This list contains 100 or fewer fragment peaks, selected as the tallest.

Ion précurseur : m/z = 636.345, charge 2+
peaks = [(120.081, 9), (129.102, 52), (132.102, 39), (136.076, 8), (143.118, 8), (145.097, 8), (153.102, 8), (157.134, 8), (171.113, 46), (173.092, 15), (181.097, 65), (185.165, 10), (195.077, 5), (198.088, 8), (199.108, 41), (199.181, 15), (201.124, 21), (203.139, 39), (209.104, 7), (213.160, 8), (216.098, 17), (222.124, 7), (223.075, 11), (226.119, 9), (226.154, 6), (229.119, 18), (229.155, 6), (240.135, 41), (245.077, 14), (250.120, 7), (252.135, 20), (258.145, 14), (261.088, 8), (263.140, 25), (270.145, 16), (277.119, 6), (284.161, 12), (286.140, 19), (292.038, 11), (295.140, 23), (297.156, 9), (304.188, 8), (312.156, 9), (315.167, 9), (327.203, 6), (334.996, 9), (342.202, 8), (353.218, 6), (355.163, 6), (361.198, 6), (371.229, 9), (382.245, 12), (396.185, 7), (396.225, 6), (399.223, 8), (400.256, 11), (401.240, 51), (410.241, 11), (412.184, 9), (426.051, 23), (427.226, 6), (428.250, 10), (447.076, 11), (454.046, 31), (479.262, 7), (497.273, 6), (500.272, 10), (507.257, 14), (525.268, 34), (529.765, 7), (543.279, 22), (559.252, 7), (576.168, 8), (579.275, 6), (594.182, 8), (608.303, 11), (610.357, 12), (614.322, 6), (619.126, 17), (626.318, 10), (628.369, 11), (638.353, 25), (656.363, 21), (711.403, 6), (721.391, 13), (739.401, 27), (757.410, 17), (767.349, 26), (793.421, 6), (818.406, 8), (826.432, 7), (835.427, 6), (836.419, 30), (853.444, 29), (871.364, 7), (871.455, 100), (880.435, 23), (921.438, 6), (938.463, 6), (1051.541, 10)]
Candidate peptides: {"EKGIDITNPTAL": 0.99}
Modified residues: none | Elemental formula: C55H94N14O20 | Matched intensity: 41% | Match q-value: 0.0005 | From protein: Mortality factor related protein 1 (mrg-1, A7DTF0) | Specificity: one end was not made by the enzyme
Peaks accounted for: {"y1": 132.102, "y2": 203.139, "y3": 304.188, "y4": 401.240, "b2": 258.145, "b3": 315.167, "b4": 428.250, "b5": 543.279, "b6": 656.363, "b7": 757.410, "b8": 871.455, "y5-18": 497.273, "y7-18": 711.403, "y8-18": 826.432, "b2-18": 240.135, "b3-18": 297.156, "b4-18": 410.241, "b5-18": 525.268, "b6-18": 638.353, "b7-18": 739.401, "b8-18": 853.444, "b8-18^2": 427.226, "b10-18": 1051.541, "a4": 400.256, "a6": 628.369, "int(PTA-18)": 252.135, "int(PTA)": 270.145, "int(GID)": 286.140, "int(IDI)": 342.202, "int(GIDI)": 399.223}

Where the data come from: Sample origin: Caenorhabditis elegans. Recorded for this sample: strain: syp-4::ha(ie29); gfp::cosa-1(meIs8); genotype: HA-tagged SYP-4, GFP-tagged COSA-1; material: meiotic nuclei from germline; time: young adult (48 hours after L1); medium: peptone-enriched nematode growth medium with E. coli OP50; treatment: bait: anti-HA antibody (SYP-4::HA); extract: anti-HA immunoprecipitation, in-gel digestion. The protease here was chymotrypsin.